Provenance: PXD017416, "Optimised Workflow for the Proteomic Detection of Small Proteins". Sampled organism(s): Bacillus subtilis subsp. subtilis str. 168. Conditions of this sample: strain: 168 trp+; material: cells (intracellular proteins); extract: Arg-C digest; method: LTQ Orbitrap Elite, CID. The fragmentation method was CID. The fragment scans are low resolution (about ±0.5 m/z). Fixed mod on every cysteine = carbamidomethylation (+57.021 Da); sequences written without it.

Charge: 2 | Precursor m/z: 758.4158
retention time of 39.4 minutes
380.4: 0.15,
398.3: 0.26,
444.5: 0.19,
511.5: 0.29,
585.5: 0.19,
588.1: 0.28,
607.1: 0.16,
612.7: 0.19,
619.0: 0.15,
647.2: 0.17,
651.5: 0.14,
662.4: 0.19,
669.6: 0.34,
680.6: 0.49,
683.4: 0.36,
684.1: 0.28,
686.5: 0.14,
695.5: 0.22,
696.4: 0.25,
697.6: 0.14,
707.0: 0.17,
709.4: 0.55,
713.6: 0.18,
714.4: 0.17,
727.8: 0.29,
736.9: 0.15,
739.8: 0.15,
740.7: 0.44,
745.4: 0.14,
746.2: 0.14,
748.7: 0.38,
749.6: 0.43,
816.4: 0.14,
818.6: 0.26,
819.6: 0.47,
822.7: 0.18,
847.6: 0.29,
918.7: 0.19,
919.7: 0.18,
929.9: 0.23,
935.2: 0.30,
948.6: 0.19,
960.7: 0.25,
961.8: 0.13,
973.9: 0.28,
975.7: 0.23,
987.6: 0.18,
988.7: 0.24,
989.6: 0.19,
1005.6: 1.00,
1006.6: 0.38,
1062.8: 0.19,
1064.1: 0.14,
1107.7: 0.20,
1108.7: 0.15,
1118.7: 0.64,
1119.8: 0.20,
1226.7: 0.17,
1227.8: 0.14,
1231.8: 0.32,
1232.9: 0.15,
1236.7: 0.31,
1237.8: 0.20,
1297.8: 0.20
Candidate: GVKILGTSLEDLDR, probability 0.99
Calculated monoisotopic mass: 1514.8304 Da
Mass error: -8.8 ppm
Bond coverage: 7 of 13
Protein's organism: Bacillus subtilis
Measured neutral mass: 1514.817 Da
Order not fixed by the main ion series: G1-V2, S8-L12, D13-R14
Peak identities: y7 at 847.6, y8 at 948.6, y9 at 1005.6, y10 at 1118.7, y11 at 1231.8, y12++ at 680.6, b4 at 398.3, b5 at 511.5, b7 at 669.6, b12 at 1226.7, y9-H2O at 987.6, b4-H2O at 380.4, b7-H2O at 651.5, prec-H2O++ at 749.6, y9 iso1 at 1006.6, y10 iso1 at 1119.8, b12 iso1 at 1227.8, y11 iso1 at 1232.9